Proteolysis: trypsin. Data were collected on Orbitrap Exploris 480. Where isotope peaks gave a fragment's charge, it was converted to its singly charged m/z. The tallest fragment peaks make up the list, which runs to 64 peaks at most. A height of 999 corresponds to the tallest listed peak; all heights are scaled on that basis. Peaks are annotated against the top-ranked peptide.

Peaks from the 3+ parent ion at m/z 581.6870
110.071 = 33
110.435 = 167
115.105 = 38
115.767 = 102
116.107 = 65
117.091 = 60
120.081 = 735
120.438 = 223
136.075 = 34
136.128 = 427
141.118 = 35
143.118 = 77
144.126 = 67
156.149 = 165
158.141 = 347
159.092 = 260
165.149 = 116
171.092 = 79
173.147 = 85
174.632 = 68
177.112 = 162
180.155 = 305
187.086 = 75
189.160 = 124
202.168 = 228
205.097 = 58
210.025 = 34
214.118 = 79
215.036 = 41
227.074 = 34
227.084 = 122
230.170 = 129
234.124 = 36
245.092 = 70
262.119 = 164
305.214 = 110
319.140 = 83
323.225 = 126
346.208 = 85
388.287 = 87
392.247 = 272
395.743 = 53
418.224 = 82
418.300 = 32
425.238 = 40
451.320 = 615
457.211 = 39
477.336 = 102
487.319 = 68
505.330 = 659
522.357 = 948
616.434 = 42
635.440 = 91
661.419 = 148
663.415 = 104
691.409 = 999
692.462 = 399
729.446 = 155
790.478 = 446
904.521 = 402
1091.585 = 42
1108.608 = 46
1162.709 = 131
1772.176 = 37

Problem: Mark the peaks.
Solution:
120.081,imm(F)
159.092,imm(W)
205.097,internal FG
214.118,internal VN
234.124,internal NF-CO
262.119,internal NF
305.214,whole tag
319.140,internal NFG
392.247,b1
451.320,y1
477.336,a2
487.319,b2-H2O
505.330,b2
522.357,y2
635.440,y3
663.415,a3
691.409,b3
692.462,y4
790.478,b4
904.521,b5
1091.585,b7-NH3
1108.608,b7

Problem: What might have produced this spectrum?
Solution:
- [+304.2071]-SIWVNFGLAK[+304.2071], probability 0.99

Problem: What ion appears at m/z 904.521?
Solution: Peak at m/z 904.521, assigned b5: the first 5 residues (SIWVN), charge 1+.

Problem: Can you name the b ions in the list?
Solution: b1, b2, b3, b4, b5 and b7.